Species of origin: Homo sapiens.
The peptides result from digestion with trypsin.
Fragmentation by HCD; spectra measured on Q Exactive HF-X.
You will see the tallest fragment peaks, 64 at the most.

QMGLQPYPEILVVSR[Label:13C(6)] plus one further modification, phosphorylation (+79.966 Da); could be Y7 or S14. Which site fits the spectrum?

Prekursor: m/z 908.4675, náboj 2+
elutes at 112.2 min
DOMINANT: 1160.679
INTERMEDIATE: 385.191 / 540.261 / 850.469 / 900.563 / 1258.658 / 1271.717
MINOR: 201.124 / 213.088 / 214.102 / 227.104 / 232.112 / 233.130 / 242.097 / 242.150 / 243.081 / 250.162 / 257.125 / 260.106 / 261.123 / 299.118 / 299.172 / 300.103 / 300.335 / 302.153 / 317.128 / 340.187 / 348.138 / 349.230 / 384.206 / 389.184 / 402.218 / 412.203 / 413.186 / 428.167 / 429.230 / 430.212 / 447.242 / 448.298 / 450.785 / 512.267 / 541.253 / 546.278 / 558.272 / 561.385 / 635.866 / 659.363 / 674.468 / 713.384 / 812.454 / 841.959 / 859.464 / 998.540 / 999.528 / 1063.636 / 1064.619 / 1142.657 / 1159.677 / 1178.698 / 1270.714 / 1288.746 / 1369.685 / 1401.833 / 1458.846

Localized to S14: QMGLQPYPEILVVS[Phospho]R[Label:13C(6)]. y2+ at 348.138, y5+ at 659.363 and y8+ at 998.540 can be matched with the modification on S14, but not with it on Y7.

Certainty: near certain
Peaks accounted for:
1160.679	y10-H3PO4+
900.563	y8-H3PO4+
1258.658	y10+
540.261	b5-H2O+
430.212	b4+
317.128	b3+
1458.846	y13-H3PO4+
413.186	b4-NH3+
998.540	y8+
260.106	b2+
1288.746	y11-H3PO4+
412.203	b4-H2O+
349.230	y3-H3PO4+
232.112	a2+
448.298	y4-H3PO4+
1063.636	y9-H3PO4+
558.272	b5+
299.172	int. GLQ
561.385	y5-H3PO4+
450.785	y8-H3PO4++
674.468	y6-H3PO4+
402.218	a4+
242.150	int. LQ
233.130	int. PY-CO
300.103	b3-NH3+
242.097	b2-H2O+
299.118	b3-H2O+
1369.685	y11-NH3+
261.123	int. PY
348.138	y2+
250.162	y2-H3PO4+
243.081	b2-NH3+
659.363	y5+
546.278	y4+
1401.833	y12-H3PO4+
302.153	int. MGL
227.104	int. PE
713.384	int. PYPEIL
340.187	int. PEI
389.184	int. QPY